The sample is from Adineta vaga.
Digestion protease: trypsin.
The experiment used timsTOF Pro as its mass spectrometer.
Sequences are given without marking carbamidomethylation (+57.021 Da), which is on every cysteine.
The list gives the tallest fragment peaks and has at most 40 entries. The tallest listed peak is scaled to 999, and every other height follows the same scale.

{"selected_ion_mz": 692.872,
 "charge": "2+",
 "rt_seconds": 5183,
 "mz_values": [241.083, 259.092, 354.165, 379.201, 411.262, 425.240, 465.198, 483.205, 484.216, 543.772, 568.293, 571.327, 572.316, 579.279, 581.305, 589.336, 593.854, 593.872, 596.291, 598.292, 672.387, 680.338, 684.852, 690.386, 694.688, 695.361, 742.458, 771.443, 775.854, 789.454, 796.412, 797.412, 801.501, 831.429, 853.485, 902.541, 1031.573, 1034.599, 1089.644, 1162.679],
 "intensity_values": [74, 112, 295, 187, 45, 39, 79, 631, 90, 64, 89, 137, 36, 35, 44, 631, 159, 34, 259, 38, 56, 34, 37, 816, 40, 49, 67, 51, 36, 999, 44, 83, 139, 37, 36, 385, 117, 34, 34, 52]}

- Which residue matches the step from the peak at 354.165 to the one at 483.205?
  The separation is 129.040, consistent with glutamate (E) at residue mass 129.043.

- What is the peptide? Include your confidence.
  (-17.03)-QLEEIVTPIMTK
Confidence: 99%

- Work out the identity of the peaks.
  int EE-H2O 241.08 | int EE 259.09 | b(3) 354.17 | y(3) 379.20 | int IVTP 411.26 | b(4)-H2O 465.20 | b(4) 483.21 | y(5)-H2O 571.33 | y(5)-NH3 572.32 | y(5) 589.34 | b(5) 596.29 | y(6) 690.39 | b(6) 695.36 | y(7)-H2O 771.44 | y(7) 789.45 | b(7) 796.41 | y(8) 902.54 | y(9) 1031.57

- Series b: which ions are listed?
  b3, b4, b5, b6 and b7.

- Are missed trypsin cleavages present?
  No missed cleavages.

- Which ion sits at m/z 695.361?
  Identity of m/z 695.361: b(6) - the first 6 residues (QLEEIV), charge 1+.

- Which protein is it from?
  Endoplasmic reticulum chaperone BIP (EDS130_LOCUS30313, A0A815D9H1, Adineta ricciae), residues 610 to 621 (not unique: other genes encoding it, 4).